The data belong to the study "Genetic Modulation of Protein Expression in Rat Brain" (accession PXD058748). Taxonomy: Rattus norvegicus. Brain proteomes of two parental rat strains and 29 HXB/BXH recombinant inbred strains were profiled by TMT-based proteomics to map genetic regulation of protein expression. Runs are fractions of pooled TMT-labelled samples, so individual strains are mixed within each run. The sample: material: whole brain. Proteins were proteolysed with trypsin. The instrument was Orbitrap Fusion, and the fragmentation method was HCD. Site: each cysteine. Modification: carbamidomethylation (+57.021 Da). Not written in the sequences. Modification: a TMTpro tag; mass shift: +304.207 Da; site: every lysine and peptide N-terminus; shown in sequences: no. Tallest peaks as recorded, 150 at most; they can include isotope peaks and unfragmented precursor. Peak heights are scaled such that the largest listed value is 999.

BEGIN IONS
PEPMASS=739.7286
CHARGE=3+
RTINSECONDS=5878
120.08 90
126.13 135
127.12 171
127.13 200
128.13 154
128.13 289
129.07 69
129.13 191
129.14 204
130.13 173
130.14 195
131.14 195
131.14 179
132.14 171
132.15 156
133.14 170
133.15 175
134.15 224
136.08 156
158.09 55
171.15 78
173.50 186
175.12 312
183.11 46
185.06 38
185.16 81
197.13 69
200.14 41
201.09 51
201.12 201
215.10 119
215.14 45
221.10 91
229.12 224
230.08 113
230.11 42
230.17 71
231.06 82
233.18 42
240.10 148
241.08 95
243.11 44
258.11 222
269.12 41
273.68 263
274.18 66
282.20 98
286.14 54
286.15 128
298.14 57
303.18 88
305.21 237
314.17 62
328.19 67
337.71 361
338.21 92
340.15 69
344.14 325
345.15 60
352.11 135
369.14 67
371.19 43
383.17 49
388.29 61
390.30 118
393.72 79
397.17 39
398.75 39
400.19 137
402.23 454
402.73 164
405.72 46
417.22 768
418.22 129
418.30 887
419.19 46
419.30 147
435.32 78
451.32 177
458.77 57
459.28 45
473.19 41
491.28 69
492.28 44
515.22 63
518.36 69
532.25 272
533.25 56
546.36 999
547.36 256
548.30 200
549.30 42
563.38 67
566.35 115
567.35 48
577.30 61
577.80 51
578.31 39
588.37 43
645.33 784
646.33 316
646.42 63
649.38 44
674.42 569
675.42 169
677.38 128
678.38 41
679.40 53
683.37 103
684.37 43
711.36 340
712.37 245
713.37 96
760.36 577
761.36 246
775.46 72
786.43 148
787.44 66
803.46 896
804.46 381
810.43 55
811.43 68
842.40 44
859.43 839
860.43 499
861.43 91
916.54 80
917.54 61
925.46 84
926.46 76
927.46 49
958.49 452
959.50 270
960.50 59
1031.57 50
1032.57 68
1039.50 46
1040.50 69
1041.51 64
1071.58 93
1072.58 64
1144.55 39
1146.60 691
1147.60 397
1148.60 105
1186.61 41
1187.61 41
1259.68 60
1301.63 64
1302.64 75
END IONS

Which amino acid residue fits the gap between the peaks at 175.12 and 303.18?
Subtraction gives 128.06, which matches the residue mass of glutamine (Q) (128.06).

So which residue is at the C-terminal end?
Arginine [R].

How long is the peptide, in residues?
A total of 16 residues.

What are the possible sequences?
LQQELDDLVVDLDNQR - firm, 99%

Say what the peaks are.
m/z 126.13: tag reporter
m/z 127.12: tag reporter
m/z 127.13: tag reporter
m/z 128.13: tag reporter
m/z 128.13: tag reporter
m/z 129.13: tag reporter
m/z 129.14: tag reporter
m/z 130.13: tag reporter
m/z 130.14: tag reporter
m/z 131.14: tag reporter
m/z 131.14: tag reporter
m/z 132.14: tag reporter
m/z 132.15: tag reporter
m/z 133.14: tag reporter
m/z 133.15: tag reporter
m/z 134.15: tag reporter
m/z 158.09: y1-NH3
m/z 175.12: y1
m/z 201.12: int. LD-CO
m/z 215.10: int. VD
m/z 229.12: int. LD
m/z 230.08: int. DN
m/z 230.11: int. QE-CO
m/z 231.06: int. DD
m/z 240.10: int. QE-H2O
m/z 243.11: int. NQ
m/z 258.11: int. QE
m/z 286.15: y2-NH3
m/z 303.18: y2
m/z 305.21: cleaved tag
m/z 314.17: int. VVD
m/z 328.19: int. DLV
m/z 344.14: int. LDD
m/z 345.15: int. LDD 13C
m/z 371.19: int. QEL
m/z 390.30: a1
m/z 400.19: y3-NH3
m/z 417.22: y3
m/z 418.22: y3 13C
m/z 418.30: b1
m/z 419.30: b1 13C
m/z 473.19: int. ELDD
m/z 515.22: y4-NH3
m/z 518.36: a2
m/z 532.25: y4
m/z 533.25: y4 13C
m/z 546.36: b2
m/z 547.36: b2 13C
m/z 645.33: y5
m/z 646.33: y5 13C
m/z 646.42: a3
m/z 674.42: b3
m/z 675.42: b3 13C
m/z 760.36: y6
m/z 761.36: y6 13C
m/z 775.46: a4
m/z 786.43: b4-NH3
m/z 787.44: b4-NH3 13C
m/z 803.46: b4
m/z 804.46: b4 13C
m/z 842.40: y7-NH3
m/z 859.43: y7
m/z 860.43: y7 13C
m/z 861.43: y7 13C2
m/z 916.54: b5
m/z 917.54: b5 13C
m/z 958.49: y8
m/z 959.50: y8 13C
m/z 960.50: y8 13C2
m/z 1031.57: b6
m/z 1071.58: y9
m/z 1072.58: y9 13C
m/z 1146.60: b7
m/z 1147.60: b7 13C
m/z 1148.60: b7 13C2
m/z 1186.61: y10
m/z 1187.61: y10 13C
m/z 1259.68: b8
m/z 1301.63: y11
m/z 1302.64: y11 13C